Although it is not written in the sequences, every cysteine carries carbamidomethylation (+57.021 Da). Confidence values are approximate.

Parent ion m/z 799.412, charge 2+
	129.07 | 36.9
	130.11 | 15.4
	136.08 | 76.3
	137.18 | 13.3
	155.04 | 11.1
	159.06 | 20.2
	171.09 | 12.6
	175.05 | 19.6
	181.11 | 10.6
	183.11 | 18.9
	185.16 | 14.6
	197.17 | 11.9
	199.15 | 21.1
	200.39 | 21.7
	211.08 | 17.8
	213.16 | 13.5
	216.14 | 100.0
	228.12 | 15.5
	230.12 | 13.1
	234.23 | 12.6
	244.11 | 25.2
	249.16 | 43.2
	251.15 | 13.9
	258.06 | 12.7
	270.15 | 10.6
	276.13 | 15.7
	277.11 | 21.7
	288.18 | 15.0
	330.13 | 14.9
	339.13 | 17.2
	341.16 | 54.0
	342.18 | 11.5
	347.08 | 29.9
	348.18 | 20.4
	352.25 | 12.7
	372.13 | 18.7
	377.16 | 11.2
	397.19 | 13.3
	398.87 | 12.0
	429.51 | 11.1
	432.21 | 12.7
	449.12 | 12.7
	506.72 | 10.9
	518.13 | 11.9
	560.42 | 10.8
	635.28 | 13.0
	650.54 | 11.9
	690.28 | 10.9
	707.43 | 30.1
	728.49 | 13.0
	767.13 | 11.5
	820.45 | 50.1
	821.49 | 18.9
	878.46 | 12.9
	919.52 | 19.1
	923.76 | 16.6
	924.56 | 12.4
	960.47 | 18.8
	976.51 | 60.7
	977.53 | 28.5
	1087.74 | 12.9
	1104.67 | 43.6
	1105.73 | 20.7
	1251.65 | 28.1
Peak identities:
m/z 175.05: y1 +R
m/z 288.18: y2 +I
m/z 432.21: y4 +GS
m/z 560.42: y5 +Q
m/z 707.43: y6 +F
m/z 820.45: y7 +I
m/z 919.52: y8 +V
m/z 976.51: y9 +G
m/z 1104.67: y10 +Q
m/z 1251.65: y11 +F
m/z 216.14: b2 +TN
m/z 347.08: b3 +M
m/z 270.15: y2-H2O
m/z 199.15: b2-NH3
m/z 330.13: b3-NH3
m/z 821.49: y7 isotope
m/z 977.53: y9 isotope
m/z 1105.73: y10 isotope
Top hit: TNMFQGVIFQGSIR
Probability: 0.99
PTMs: none | Formula: C71H112N20O20S | Explained intensity: 39% | Cleavages seen: 11 of 13 | Measured neutral mass: 1596.809 Da | Stretches of unproven order: T1-N2, G11-S12

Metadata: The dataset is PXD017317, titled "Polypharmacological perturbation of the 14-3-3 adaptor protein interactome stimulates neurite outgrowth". The sample was prepared from Rattus norvegicus. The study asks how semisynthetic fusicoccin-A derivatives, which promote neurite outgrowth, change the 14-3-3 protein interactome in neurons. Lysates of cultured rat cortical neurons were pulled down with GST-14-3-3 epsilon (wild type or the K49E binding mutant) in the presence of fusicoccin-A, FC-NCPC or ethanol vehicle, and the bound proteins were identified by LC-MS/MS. Conditions of this sample: material: cortical neuron lysate; time: 7 days in vitro; extract: GST-14-3-3 epsilon pull-down. Enzymatic digestion was performed using trypsin. The measurements were made on Orbitrap Fusion. Fragments were measured at unit resolution, so match them within 0.5 m/z.